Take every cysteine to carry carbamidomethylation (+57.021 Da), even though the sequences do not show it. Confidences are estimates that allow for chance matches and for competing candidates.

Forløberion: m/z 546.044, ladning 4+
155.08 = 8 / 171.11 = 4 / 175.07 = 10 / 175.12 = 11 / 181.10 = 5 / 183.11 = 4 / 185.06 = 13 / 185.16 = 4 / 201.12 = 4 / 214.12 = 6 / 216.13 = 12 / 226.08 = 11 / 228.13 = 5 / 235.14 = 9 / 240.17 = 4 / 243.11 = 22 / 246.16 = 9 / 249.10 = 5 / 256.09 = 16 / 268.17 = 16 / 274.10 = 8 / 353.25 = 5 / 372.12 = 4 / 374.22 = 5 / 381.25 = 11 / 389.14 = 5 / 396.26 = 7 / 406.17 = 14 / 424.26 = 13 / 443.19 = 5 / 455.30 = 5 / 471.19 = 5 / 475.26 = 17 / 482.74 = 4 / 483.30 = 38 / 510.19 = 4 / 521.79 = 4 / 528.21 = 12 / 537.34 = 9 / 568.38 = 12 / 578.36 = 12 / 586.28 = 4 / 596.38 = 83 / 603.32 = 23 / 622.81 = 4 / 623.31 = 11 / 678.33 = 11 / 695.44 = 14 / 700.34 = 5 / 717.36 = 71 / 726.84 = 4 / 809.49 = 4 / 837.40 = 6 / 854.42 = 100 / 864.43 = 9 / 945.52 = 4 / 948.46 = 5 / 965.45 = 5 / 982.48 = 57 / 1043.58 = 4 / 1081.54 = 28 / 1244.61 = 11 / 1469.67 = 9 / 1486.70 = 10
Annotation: int. GP at 155.08, y1 at 175.12, int. VN at 214.12, b2 at 216.13, int. VQ at 228.13, int. NQ at 243.11, y2 at 246.16, int. GPL at 268.17, y3 at 374.22, int. GPLI at 381.25, int. KGPL at 396.26, int. NQY at 406.17, a5 at 455.30, y4 at 475.26, y8-H2O^2 at 482.74, b5 at 483.30, int. PLIVN at 537.34, a6 at 568.38, b6-H2O at 578.36, y5-NH3 at 586.28, b6 at 596.38, y5 at 603.32, y10^2 at 622.81, y11-NH3^2 at 678.33, b7 at 695.44, y6-NH3 at 700.34, y6 at 717.36, b8 at 809.49, y7-NH3 at 837.40, y7 at 854.42, y8-NH3 at 965.45, y8 at 982.48, y9 at 1081.54, y10 at 1244.61, y12-NH3 at 1469.67, y12 at 1486.70
Peptide matches:
  SKGPLIVNQYVQHNQTQAR - confident, 99%
PTMs: none
Calculated monoisotopic mass: 2180.1450 Da
Matched intensity: 78%
Cleavages seen: 15 of 18
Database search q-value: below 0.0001
Protein match: SOM1 protein (SMACR_07653, A0A8S8ZEI5)
Organism: Sordaria macrospora
Order not fixed by the main ion series: S1-K2, G3-L5

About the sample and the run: Organism of origin: Sordaria macrospora. The sample: strain: R19027 (wild type); genotype: wild type; genome: PRJNA391581; material: mycelium; time: 7 days; medium: BMM liquid medium; method: trypsin digestion, pH 8. The enzyme used for digestion was trypsin.